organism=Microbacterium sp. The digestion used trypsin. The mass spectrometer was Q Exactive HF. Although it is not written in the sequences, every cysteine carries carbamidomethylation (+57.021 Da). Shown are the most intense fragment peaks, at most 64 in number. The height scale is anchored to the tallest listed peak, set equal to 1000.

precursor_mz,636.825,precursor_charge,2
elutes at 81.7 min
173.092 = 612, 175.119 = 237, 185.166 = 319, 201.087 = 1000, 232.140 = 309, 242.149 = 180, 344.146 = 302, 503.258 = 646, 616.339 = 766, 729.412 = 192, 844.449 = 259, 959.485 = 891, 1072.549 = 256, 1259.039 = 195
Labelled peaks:
- a2, 173.092
- y1, 175.119
- b2, 201.087
- y2, 232.140
- int IDD, 344.146
- y5, 503.258
- y6, 616.339
- y7, 729.412
- y8, 844.449
- y9, 959.485
- y10, 1072.549
Likeliest peptide: AEIDDLLAAEGR [near certain]
Theoretical neutral mass: 1271.6357 Da
Backbone bonds with an ion: 8 of 11
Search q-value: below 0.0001
Order not fixed by the main ion series: A1-E2, A8-E10